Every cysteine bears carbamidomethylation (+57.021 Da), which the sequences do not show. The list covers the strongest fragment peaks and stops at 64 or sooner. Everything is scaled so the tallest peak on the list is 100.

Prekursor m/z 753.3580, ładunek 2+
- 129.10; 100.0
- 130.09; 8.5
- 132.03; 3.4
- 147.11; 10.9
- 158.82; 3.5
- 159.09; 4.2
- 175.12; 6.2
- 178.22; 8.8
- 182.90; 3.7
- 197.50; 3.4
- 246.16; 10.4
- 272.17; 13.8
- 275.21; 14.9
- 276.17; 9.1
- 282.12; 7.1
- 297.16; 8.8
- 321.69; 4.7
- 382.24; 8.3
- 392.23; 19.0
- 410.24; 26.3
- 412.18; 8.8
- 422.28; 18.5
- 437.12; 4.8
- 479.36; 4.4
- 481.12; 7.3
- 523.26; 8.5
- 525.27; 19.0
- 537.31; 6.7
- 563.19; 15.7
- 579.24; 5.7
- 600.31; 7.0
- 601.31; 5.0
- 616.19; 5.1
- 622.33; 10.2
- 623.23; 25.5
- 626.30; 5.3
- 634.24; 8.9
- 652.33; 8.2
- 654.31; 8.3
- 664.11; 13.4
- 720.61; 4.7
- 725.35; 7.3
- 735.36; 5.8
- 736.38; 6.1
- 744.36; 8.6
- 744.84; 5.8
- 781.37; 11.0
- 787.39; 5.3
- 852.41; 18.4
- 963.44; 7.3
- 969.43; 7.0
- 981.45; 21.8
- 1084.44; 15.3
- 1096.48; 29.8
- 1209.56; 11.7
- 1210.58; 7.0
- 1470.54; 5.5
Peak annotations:
y1-H2O	129.10
y9	1096.48
b4	410.24
y8	981.45
b5	525.27
b4-H2O	392.23
y3	422.28
y7	852.41
b10	1084.44
y2	275.21
y10	1209.56
y6	781.37
y1	147.11
internal FK	276.17
b3	297.16
precursor-H2O^2+	744.36
y1-NH3	130.09
a4	382.24
b6	654.31
y5	652.33
b7	725.35
y8-H2O	963.44
b9	969.43
y4	537.31
precursor-NH3^2+	744.84
Putative peptide: (-17.03)-QGKLDEAEDDFKK (confidence 99%)
Mods: cyclisation to pyroglutamate on the N-terminus
Molecular formula: C65H100N16O25
Calculated mass: 1504.7046 Da
Error: -2.1 ppm
Share of listed intensity explained: 63%
Backbone bonds with an ion: 10 of 12
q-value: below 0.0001
Source protein: DnaJ homolog subfamily C member 3 (DNAJC3, Q13217)
Position in protein: 118-130
Organism: Homo sapiens
Observed mass: 1504.701 Da
Stretches of unproven order: Q1-K3

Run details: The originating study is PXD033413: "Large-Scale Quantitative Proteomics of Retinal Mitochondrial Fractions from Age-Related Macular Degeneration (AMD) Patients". The biological material was derived from Homo sapiens. Conditions of this sample: material: retinal pigment epithelium, organelle-enriched fraction; clinical group: no AMD (Minnesota Grading System stage 1). Protease: trypsin. Instrument used: Orbitrap Fusion Lumos.